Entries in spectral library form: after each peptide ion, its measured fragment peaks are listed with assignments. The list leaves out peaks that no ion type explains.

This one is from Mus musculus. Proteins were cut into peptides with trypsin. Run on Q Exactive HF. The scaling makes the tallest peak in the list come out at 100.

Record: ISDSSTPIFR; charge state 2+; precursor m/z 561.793
(807.434 100%)(y7) (1009.495 80%)(y9) (532.324 60%)(y4) (922.464 58%)(y8) (173.129 48%)(a2)
(175.119 36%)(y1) (720.401 35%)(y6) (120.081 26%)(imm. F) (201.123 24%)(b2) (515.296 22%)(y4-NH3)
(203.067 20%)(int(SD)) (633.376 18%)(y5) (211.145 17%)(int(PI)) (305.161 16%)(y2-NH3) (789.424 15%)(y7-H2O)
(298.140 13%)(b3-H2O) (183.150 13%)(int(PI-CO)) (991.492 7%)(y9-H2O) (175.072 5%)(int(SS)) (322.186 4%)(y2)
(992.476 4%)(y9-NH3) (183.112 4%)(b2-H2O)
Match probability: 99%

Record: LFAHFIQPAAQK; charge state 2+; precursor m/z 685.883
(514.299 100%)(y5) (110.072 92%)(imm. H) (120.081 56%)(imm. F) (616.326 53%)(b5) (129.102 50%)(y1-H2O)
(233.165 41%)(a2) (857.466 40%)(b7) (356.171 40%)(int(FAH)) (258.144 38%)(y2-NH3) (469.256 32%)(b4)
(147.113 29%)(y1) (209.104 27%)(int(AH)) (240.134 26%)(int(PAA)) (625.333 26%)(y6-NH3) (130.087 26%)(y1-NH3)
(729.411 25%)(b6) (588.330 23%)(a5) (261.160 23%)(b2) (902.519 22%)(y8) (368.193 21%)(int(QPAA))
(101.071 20%)(imm. Q) (285.133 19%)(int(HF)) (441.263 18%)(a4) (346.209 17%)(y3) (1039.567 17%)(y9)
(181.109 17%)(int(AH-CO)) (755.445 16%)(y7) (497.272 14%)(y5-NH3) (169.097 13%)(int(PA))
Match probability: 99%

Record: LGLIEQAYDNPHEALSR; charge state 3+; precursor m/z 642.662
(809.428 100%)(y7) (136.076 61%)(imm. Y) (575.315 35%)(y5) (446.274 35%)(y4) (175.119 32%)(y1)
(284.197 31%)(b3) (923.473 27%)(y8) (171.113 25%)(b2) (405.216 25%)(y7++) (101.071 24%)(imm. Q)
(712.374 23%)(y6) (356.688 22%)(y6++) (1038.502 20%)(y9) (110.072 19%)(imm. H) (1201.555 10%)(y10)
Match probability: 99%